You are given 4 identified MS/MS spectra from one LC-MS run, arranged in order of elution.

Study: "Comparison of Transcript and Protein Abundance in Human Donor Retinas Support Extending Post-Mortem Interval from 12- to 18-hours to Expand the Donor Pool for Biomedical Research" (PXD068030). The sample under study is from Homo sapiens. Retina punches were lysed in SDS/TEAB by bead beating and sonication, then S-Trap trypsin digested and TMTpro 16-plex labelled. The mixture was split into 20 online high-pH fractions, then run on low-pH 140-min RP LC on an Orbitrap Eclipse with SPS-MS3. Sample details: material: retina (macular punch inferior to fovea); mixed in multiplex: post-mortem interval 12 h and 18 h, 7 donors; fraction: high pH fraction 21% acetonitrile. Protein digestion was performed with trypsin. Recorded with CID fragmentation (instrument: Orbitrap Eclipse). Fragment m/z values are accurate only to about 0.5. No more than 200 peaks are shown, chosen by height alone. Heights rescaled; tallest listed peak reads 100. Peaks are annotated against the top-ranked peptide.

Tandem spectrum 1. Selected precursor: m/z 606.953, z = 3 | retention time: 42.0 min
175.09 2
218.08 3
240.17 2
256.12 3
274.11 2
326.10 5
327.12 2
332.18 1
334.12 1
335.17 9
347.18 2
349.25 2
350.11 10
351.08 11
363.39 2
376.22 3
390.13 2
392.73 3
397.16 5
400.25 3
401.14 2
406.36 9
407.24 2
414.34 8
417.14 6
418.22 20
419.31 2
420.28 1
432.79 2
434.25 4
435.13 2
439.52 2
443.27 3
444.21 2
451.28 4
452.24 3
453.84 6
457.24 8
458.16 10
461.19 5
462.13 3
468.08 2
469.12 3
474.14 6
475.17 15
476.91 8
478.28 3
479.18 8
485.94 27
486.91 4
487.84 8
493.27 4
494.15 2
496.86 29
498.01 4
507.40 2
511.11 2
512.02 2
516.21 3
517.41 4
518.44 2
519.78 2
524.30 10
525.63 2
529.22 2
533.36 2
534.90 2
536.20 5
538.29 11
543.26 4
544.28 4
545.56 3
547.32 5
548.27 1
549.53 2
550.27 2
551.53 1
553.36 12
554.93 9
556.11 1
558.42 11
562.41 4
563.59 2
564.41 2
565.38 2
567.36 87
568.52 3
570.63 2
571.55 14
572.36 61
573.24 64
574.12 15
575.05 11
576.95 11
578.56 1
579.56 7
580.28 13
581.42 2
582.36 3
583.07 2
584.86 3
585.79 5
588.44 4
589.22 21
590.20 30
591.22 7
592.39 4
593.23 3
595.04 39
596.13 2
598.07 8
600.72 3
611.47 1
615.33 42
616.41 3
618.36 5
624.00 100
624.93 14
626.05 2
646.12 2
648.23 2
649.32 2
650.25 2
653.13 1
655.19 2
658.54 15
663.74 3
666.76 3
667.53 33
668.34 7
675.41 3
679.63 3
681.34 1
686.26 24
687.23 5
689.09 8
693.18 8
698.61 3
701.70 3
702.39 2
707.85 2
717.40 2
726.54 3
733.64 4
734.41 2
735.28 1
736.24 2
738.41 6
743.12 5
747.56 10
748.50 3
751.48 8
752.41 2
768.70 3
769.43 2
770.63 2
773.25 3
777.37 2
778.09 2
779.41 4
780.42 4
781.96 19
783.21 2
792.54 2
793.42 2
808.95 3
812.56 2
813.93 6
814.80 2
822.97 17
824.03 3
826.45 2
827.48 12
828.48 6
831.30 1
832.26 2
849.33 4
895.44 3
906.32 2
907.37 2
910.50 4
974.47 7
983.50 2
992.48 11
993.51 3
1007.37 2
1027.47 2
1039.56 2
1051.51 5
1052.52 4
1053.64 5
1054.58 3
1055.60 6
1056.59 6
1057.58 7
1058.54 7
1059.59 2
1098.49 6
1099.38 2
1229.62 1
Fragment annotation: 624.00 -> b9^2, 567.36 -> b8^2, 573.24 -> y4, 572.36 -> y9^2, 615.33 -> b9-H2O^2 or b9-NH3^2, 667.53 -> b10^2, 590.20 -> a3, 485.94 -> b7^2 or y3, 686.26 -> y5, 822.97 -> b12^2, 574.12 -> y4 isotope, 658.54 -> b10-H2O^2, 558.42 -> b8-H2O^2, 335.17 -> y2, 406.36 -> a1, 618.36 -> b3, 687.23 -> y5 isotope, 547.32 -> b2, 849.33 -> y6, 434.25 -> b1, 675.41 -> b4, 906.32 -> y7, 175.09 -> y1, 1007.37 -> y8, 812.56 -> b5, 435.13 -> b1 isotope, 548.27 -> b2 isotope
ID: (+304.21)-ELAGHTGYLSC(+47.98)C(+57.02)R 90%
PTMs: a TMTpro tag on the N-terminus, trioxidation on C11 and carbamidomethylation on C12
Elemental formula: C68[13C]7H120N20[15N]2O26S2
Calculated mass: 1817.8361 Da
Intensity explained: 42%
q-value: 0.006
Observed mass: 1817.837 Da

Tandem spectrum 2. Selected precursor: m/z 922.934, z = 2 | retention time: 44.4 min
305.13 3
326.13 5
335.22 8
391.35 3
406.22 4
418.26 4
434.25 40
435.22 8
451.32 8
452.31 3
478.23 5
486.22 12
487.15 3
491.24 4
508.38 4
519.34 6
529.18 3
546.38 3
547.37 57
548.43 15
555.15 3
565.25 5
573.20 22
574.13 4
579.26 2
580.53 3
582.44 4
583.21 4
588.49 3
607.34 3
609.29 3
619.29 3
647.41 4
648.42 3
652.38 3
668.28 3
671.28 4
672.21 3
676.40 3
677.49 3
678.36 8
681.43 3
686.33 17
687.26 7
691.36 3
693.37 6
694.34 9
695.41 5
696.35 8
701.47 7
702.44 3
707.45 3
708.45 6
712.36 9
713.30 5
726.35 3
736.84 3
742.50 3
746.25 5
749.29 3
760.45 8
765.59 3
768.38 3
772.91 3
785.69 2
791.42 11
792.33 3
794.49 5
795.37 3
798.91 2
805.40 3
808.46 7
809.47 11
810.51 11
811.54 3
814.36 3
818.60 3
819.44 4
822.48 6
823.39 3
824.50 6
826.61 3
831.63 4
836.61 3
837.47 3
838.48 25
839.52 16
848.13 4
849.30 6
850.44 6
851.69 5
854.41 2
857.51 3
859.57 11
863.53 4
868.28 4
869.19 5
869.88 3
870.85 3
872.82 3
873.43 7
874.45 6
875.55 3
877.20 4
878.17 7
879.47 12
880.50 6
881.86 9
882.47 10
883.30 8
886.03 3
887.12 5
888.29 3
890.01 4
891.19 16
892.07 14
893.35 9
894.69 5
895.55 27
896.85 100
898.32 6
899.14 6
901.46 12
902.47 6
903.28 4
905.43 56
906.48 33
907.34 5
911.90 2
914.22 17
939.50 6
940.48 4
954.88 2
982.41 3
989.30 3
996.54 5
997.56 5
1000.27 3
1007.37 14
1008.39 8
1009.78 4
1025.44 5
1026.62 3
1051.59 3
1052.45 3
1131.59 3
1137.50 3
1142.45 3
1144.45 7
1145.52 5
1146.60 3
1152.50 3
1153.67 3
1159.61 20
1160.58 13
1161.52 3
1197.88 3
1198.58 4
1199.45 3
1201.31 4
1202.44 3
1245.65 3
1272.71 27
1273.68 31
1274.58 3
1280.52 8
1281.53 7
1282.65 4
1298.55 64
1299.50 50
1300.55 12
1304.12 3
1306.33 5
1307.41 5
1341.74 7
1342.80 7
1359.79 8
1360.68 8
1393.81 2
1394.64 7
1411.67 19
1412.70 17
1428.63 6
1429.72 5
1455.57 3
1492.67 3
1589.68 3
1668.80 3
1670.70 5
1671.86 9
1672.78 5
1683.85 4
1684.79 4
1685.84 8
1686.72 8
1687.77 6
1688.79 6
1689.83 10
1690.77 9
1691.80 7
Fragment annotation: 1298.55 -> y11, 547.37 -> b2, 1299.50 -> y11 isotope, 434.25 -> b1, 1272.71 -> b9, 838.48 -> b5, 573.20 -> y4, 1159.61 -> b8, 1411.67 -> y12, 914.22 -> prec-H2O^2, 1412.70 -> y12 isotope, 686.33 -> y5, 839.52 -> b5 isotope, 548.43 -> b2 isotope, 1007.37 -> y8, 1160.58 -> b8 isotope, 486.22 -> y3, 1359.79 -> b10, 1360.68 -> b10 isotope, 1280.52 -> y11-H2O, 1008.39 -> y8 isotope, 435.22 -> b1 isotope, 1144.45 -> y9, 687.26 -> y5 isotope, 1394.64 -> y12-NH3, 1341.74 -> b10-H2O, 701.47 -> b4, 519.34 -> a2, 939.50 -> b6, 849.30 -> y6, 326.13 -> y2, 1145.52 -> y9 isotope, 996.54 -> b7, 1670.70 -> b12, 940.48 -> b6 isotope, 574.13 -> y4 isotope, 702.44 -> b4 isotope, 487.15 -> y3 isotope, 555.15 -> y4-H2O, 668.28 -> y5-H2O
ID: (+304.21)-ELPGHTGYLSC(+57.02)C(+47.98)R 90%
PTMs: a TMTpro tag on the N-terminus, carbamidomethylation on C11 and trioxidation on C12
Elemental formula: C70[13C]7H122N20[15N]2O26S2
Calculated mass: 1843.8518 Da
Intensity explained: 37%
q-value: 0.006
Observed mass: 1843.853 Da

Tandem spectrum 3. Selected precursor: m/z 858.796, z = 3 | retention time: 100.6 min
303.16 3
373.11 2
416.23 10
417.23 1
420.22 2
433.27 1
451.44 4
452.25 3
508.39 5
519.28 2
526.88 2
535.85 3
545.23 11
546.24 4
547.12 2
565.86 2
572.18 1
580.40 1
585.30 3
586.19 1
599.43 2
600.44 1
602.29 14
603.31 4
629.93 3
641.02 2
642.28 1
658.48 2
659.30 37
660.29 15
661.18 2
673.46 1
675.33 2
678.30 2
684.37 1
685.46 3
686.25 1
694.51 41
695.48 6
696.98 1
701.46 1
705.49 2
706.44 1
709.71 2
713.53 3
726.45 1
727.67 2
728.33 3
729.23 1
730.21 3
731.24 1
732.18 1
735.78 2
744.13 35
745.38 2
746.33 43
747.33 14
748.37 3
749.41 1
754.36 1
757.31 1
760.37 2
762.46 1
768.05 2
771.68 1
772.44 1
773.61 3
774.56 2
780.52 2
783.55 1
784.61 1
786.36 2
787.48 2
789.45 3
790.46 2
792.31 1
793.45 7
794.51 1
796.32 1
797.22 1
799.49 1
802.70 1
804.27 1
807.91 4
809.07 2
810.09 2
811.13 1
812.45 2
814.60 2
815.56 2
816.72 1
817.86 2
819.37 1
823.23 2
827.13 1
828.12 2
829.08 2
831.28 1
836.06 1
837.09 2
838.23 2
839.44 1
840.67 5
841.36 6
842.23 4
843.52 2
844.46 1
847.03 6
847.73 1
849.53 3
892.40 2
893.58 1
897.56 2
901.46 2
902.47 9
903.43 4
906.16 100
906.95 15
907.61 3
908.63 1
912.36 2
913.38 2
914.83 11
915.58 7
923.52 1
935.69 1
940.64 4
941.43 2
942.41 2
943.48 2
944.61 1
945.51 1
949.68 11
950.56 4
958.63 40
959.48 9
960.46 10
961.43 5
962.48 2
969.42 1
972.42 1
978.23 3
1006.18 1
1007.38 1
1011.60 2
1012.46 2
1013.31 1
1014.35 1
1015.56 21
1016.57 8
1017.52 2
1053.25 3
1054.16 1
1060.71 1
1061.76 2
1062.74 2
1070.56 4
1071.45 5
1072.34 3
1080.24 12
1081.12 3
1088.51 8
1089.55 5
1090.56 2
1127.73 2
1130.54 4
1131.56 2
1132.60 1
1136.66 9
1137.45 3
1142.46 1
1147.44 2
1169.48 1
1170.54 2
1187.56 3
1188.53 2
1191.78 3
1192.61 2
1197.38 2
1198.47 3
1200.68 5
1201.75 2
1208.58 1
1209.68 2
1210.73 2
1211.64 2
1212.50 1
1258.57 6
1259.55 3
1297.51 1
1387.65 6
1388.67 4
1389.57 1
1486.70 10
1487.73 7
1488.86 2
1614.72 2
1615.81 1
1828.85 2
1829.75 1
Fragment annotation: 906.16 -> b13-H2O^2, 746.33 -> y7, 694.51 -> b9^2, 958.63 -> b14^2, 659.30 -> y6, 744.13 -> b10^2, 1015.56 -> b6 or b16^2, 660.29 -> y6 isotope, 747.33 -> y7 isotope, 602.29 -> y5, 1080.24 -> b17^2, 914.83 -> b13^2, 545.23 -> y4, 949.68 -> b14-H2O^2, 416.23 -> y3, 1486.70 -> b10, 960.46 -> y9, 902.47 -> b5, 1136.66 -> b18^2, 1088.51 -> y10, 1487.73 -> b10 isotope, 841.36 -> y8-H2O, 1258.57 -> b8, 1387.65 -> b9, 1200.68 -> b19^2, 961.43 -> y9 isotope, 1089.55 -> y10 isotope, 1130.54 -> b7, 903.43 -> b5 isotope, 603.31 -> y5 isotope, 1070.56 -> y10-H2O, 807.91 -> b11^2, 1388.67 -> b9 isotope, 842.23 -> y8-H2O isotope, 789.45 -> b4, 1187.56 -> y11, 1259.55 -> b8 isotope, 303.16 -> y2, 728.33 -> y7-H2O, 780.52 -> y14^2, 675.33 -> b3, 943.48 -> y9-NH3, 1131.56 -> b7 isotope, 1188.53 -> y11 isotope, 1614.72 -> b11, 790.46 -> b4 isotope, 944.61 -> y9-NH3 isotope, 417.23 -> y3 isotope, 729.23 -> y7-H2O isotope, 1615.81 -> b11 isotope
ID: (+304.21)-QIENIIDQEVQTLSGGELQR 99%
PTMs: a TMTpro tag on the N-terminus
Elemental formula: C103[13C]7H185N29[15N]2O39
Calculated mass: 2573.3621 Da
Intensity explained: 64%
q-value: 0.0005
Observed mass: 2573.366 Da
Specificity: one end was not made by the enzyme

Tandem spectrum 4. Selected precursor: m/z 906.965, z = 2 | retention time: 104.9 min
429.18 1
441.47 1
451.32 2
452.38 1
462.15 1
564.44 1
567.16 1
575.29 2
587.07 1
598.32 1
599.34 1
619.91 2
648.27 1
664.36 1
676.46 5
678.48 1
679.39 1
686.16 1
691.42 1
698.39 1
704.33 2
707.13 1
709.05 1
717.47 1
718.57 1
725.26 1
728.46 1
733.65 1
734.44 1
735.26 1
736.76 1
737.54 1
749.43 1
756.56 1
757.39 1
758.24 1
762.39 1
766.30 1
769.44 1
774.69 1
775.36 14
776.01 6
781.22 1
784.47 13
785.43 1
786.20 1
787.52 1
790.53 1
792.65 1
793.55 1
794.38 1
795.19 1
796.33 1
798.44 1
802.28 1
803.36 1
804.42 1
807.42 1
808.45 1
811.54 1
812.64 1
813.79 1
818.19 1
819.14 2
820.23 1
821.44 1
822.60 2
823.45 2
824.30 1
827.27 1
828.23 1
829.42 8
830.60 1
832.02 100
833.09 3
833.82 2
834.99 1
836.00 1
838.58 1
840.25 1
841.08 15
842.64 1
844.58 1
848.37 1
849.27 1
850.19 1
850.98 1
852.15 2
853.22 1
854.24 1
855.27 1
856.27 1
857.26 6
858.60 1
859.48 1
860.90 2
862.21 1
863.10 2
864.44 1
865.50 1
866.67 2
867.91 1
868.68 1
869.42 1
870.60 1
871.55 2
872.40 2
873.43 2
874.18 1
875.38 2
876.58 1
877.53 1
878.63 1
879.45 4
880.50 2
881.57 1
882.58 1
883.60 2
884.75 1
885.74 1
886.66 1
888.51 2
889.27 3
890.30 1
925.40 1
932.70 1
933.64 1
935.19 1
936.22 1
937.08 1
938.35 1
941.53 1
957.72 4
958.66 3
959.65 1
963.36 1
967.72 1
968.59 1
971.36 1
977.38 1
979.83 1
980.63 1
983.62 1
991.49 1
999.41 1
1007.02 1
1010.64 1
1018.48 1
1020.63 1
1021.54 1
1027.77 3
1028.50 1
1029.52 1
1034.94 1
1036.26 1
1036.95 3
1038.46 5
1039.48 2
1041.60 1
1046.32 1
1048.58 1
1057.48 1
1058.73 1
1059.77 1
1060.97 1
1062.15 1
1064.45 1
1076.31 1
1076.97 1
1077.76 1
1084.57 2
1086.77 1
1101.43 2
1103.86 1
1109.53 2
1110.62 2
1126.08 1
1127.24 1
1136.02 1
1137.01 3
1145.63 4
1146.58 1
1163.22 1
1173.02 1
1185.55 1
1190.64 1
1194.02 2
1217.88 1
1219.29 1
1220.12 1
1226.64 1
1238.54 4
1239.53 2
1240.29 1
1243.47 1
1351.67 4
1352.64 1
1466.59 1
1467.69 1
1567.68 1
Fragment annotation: 841.08 -> b13^2, 775.36 -> y7, 784.47 -> b12^2, 1038.46 -> b7, 1238.54 -> b9, 1351.67 -> b10, 1109.53 -> b8, 1039.48 -> b7 isotope, 888.51 -> y8, 704.33 -> y6, 1239.53 -> b9 isotope, 1110.62 -> b8 isotope, 1352.64 -> b10 isotope
ID: (+304.21)-TAFDDAIAELDTLN 90%
PTMs: a TMTpro tag on the N-terminus
Elemental formula: C73[13C]7H126N16[15N]2O29
Calculated mass: 1811.9114 Da
Intensity explained: 18%
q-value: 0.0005
Observed mass: 1811.915 Da
Specificity: one end was not made by the enzyme